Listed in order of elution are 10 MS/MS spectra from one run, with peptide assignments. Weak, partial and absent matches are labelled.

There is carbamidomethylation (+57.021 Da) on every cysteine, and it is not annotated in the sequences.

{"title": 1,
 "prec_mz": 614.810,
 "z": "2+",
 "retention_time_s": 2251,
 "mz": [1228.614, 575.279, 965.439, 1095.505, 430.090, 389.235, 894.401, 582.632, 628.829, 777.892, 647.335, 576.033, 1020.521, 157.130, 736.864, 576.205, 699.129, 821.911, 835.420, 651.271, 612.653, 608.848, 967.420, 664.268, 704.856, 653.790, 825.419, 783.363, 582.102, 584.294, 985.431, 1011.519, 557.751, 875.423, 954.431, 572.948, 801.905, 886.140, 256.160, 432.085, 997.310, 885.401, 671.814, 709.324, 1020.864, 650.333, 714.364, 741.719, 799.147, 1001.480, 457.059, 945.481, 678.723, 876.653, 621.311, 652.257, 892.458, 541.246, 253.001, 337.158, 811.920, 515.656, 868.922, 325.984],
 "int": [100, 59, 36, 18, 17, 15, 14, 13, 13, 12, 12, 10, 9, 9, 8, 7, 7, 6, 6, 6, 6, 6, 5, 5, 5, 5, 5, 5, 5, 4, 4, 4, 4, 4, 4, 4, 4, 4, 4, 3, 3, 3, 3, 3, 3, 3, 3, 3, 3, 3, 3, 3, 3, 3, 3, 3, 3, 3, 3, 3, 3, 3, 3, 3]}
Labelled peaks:
650.333: y6+
892.458: y8+
1020.521: y9+
337.158: b3+
875.423: y8-NH3+
1228.614: precursor+
Peptide call: AHQELSLTSDK
Probability: 0.90
Precursor neutral mass: 1227.605 Da

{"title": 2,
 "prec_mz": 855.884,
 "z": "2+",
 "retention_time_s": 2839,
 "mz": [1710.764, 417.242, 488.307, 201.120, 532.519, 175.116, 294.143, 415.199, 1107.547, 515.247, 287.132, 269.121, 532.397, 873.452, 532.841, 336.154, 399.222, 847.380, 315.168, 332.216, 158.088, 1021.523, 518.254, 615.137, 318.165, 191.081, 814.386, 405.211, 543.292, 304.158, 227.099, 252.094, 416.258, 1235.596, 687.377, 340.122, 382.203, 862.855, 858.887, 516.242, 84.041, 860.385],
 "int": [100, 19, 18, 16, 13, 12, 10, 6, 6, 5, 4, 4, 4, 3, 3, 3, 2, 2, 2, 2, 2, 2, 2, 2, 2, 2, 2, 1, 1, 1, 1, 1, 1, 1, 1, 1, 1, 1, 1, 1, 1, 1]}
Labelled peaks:
175.116: y1+
416.258: y3+
687.377: y6+
873.452: y8+
1107.547: y10+
1235.596: y11+
847.380: precursor-NH3++
Peptide call: DSEGSQSFADDGVIQR
Probability: 0.90
Precursor neutral mass: 1709.753 Da

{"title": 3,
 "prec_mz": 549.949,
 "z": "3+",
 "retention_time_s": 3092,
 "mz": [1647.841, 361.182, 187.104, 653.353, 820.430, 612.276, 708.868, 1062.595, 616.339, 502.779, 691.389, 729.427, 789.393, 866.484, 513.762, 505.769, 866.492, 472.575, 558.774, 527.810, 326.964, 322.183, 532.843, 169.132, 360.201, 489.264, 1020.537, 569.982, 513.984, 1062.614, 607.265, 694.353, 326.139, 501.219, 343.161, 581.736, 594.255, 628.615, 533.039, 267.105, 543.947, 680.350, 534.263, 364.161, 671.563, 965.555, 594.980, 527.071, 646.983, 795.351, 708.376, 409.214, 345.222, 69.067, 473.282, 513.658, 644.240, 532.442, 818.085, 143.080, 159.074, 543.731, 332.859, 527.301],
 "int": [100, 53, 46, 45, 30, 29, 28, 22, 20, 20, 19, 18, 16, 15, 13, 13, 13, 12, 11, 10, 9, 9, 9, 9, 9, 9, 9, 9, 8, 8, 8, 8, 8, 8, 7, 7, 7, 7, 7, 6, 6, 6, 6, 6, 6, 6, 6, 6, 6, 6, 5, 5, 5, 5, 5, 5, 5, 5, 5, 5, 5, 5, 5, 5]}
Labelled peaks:
616.339: y5+
729.427: y6+
866.484: y7+
965.555: y8+
1062.614: y9+
653.353: y12++
343.161: b3+
708.376: y13-H2O++
708.868: y13-NH3++
326.139: b3-NH3+
187.104: a2+
543.947: precursor-H2O+++
1647.841: precursor+
Peptide call: DVQGGEPVHLLNVDR
Probability: 0.90
Precursor neutral mass: 1646.825 Da

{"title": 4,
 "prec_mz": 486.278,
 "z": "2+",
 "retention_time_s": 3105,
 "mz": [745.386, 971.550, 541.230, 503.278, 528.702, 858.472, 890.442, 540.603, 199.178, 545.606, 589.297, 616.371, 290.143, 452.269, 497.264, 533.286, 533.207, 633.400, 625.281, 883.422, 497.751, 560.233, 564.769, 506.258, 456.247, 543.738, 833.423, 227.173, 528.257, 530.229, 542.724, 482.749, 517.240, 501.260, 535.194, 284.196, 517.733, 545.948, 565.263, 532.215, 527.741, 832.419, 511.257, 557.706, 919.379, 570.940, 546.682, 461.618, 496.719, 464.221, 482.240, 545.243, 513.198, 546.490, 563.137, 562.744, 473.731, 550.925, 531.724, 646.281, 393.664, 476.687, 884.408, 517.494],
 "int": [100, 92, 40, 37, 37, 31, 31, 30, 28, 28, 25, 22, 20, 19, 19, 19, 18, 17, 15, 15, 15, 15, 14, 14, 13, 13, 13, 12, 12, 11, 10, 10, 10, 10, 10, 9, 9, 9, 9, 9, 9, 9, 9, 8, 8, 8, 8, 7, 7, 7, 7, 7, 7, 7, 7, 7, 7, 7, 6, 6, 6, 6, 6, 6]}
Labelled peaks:
290.143: y2+
589.297: y5+
745.386: y7+
858.472: y8+
227.173: b2+
284.196: b3+
199.178: a2+
971.550: precursor+
Peptide call: ILGVALDDR
Probability: 0.98
Precursor neutral mass: 970.541 Da

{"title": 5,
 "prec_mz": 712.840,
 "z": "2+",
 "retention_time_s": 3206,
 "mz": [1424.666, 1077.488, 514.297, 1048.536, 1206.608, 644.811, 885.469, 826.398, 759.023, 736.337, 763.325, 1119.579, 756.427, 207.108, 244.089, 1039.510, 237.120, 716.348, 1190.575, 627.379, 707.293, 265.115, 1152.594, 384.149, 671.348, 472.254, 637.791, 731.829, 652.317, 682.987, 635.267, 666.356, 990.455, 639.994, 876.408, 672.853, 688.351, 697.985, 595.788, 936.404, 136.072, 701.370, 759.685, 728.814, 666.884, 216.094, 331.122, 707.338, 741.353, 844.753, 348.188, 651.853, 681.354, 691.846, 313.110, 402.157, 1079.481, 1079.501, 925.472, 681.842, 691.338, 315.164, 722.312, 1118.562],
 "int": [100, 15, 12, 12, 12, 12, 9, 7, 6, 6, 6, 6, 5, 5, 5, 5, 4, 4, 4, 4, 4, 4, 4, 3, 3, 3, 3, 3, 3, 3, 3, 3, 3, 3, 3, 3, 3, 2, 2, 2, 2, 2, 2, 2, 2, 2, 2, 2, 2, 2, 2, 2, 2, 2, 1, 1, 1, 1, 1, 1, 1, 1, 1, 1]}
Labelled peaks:
635.267: y5+
763.325: y6+
876.408: y7+
990.455: y8+
1077.488: y9+
1190.575: y10+
595.788: y10++
348.188: b3+
1424.666: precursor+
Peptide call: SFISNLQDSEER
Probability: 0.90
Precursor neutral mass: 1423.665 Da

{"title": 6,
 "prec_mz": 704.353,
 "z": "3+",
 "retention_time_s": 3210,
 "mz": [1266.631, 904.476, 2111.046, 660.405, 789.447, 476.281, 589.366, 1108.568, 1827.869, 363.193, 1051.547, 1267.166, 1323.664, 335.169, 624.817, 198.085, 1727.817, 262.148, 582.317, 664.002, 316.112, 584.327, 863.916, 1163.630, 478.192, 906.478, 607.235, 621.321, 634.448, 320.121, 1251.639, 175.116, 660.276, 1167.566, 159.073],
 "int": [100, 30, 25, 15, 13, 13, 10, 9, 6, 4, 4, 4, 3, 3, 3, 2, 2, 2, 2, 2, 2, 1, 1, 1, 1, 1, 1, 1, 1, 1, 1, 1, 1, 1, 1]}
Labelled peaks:
175.116: y1+
1163.630: y10+
582.317: y10++
863.916: y15++
1827.869: y16+
2111.046: precursor+
Peptide call: GIITSEEMSPQLQIQSHGR
Probability: 0.60
Precursor neutral mass: 2110.037 Da

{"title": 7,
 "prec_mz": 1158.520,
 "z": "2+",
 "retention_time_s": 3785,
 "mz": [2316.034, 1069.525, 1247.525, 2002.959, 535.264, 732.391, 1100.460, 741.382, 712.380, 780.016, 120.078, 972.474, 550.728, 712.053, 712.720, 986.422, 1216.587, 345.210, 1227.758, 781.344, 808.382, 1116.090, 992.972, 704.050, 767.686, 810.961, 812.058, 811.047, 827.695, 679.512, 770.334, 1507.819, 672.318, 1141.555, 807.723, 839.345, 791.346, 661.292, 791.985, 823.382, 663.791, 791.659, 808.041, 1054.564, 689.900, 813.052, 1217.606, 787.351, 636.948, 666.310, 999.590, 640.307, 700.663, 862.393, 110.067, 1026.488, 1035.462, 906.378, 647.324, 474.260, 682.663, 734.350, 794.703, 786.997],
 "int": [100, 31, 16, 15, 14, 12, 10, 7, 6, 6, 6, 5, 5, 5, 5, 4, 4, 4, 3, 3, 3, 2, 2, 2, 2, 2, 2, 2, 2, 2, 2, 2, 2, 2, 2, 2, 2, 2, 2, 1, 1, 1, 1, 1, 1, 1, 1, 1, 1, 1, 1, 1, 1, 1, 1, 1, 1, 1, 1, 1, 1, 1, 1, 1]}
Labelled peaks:
345.210: y3+
474.260: y4+
972.474: y8+
1069.525: y9+
535.264: y9++
1216.587: y10+
839.345: b7+
986.422: b8+
1100.460: b9+
550.728: b9++
1247.525: b10+
663.791: b11-H2O++
2316.034: precursor+
120.078: imm F
Peptide call: YTDKDDTFNFPYSTFEPTK
Probability: 0.90
Precursor neutral mass: 2315.025 Da

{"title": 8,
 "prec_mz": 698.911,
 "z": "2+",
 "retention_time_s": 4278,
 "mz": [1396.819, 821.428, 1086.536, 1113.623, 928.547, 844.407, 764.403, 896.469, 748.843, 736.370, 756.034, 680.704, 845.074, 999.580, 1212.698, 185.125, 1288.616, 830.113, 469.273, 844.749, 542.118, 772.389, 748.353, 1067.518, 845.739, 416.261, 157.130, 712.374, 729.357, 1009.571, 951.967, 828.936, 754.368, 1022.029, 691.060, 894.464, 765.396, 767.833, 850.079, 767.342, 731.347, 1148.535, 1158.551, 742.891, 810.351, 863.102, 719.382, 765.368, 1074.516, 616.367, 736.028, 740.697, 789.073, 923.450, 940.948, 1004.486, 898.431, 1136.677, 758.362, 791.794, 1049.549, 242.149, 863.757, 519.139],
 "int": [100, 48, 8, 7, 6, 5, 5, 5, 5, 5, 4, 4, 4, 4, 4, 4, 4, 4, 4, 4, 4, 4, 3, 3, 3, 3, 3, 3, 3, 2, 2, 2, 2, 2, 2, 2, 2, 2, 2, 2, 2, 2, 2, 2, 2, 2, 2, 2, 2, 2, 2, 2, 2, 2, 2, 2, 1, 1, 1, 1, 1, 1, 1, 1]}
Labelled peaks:
616.367: y5+
928.547: y8+
999.580: y9+
1113.623: y10+
1212.698: y11+
185.125: b2+
469.273: b5+
1136.677: b11+
1396.819: precursor+
Peptide call: ALVNAALQELLNK
Probability: 0.90
Precursor neutral mass: 1395.807 Da

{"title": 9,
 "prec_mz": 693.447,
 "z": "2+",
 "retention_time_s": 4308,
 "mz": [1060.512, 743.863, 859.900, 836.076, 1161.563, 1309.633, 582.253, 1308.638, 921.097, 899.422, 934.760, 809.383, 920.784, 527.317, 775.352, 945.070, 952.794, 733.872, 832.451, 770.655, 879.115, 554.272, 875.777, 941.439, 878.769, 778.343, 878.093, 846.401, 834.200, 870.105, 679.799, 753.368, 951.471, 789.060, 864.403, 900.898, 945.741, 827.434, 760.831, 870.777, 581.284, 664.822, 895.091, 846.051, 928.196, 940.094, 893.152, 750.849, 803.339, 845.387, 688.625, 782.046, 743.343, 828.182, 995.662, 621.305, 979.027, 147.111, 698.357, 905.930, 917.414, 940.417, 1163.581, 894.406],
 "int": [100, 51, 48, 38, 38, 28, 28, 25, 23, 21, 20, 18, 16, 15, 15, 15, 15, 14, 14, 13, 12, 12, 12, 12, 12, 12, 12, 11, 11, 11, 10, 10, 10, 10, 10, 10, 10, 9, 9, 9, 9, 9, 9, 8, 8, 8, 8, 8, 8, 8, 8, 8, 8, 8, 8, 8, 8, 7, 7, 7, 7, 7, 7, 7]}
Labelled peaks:
995.662: y9+
Peptide call: KYVASILLPLLR
Probability: 0.60
Precursor neutral mass: 1384.879 Da

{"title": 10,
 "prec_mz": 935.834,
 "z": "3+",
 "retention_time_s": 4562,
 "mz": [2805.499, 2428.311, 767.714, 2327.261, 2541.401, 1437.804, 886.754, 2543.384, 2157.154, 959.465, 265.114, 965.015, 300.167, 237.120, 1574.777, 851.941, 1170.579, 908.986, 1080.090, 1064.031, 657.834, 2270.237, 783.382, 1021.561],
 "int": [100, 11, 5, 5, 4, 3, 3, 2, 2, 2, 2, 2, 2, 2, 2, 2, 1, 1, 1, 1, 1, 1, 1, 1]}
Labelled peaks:
657.834: y12++
1574.777: y14+
851.941: y15++
1021.561: y18++
2157.154: y19+
2270.237: y20+
2327.261: y21+
2428.311: y22+
2541.401: y23+
2805.499: precursor+
Peptide call: TYITGLDILLKPYPVNEDGTINLDK
Probability: 0.90
Precursor neutral mass: 2804.480 Da

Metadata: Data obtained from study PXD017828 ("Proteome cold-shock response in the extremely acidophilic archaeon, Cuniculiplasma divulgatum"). The sample material stems from Cuniculiplasma divulgatum. Digestion enzyme: trypsin.